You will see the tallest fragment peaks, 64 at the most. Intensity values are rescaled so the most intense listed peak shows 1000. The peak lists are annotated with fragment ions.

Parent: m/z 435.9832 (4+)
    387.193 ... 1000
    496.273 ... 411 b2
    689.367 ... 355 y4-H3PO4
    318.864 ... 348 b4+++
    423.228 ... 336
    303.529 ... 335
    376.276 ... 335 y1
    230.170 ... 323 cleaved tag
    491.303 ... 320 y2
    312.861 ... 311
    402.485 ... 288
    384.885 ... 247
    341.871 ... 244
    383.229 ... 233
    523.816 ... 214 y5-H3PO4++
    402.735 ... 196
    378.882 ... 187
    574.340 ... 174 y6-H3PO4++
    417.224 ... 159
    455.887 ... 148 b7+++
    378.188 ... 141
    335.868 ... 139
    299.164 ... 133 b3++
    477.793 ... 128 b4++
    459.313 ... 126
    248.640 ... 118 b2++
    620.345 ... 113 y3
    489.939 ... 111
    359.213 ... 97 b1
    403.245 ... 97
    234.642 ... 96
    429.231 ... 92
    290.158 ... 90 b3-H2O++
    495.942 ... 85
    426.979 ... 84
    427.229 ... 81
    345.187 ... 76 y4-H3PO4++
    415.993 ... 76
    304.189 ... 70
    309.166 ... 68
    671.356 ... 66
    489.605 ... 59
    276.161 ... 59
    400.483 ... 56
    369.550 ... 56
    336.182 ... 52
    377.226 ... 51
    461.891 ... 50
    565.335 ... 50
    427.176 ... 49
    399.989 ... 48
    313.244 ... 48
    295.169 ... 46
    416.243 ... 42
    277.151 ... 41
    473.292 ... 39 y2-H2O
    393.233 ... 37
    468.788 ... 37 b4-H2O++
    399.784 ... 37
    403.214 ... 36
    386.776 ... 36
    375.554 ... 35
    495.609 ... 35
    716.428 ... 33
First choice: (tmt)-EHTK(tmt)S(ph)EDK(tmt) - strong
Molecular formula: C63[13C]12H125N15[15N]3O26P
Calculated monoisotopic mass: 1739.9064 Da
Mass error: -1.5 ppm
Explained intensity: 37%
Backbone bonds with an ion: 7 of 7
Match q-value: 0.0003
Protein's organism: Plasmodium falciparum
Order not shown by the fragments: none

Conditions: Species of origin: Plasmodium falciparum 3D7. Cleaved with trypsin. Acquisition: CID on Orbitrap Eclipse.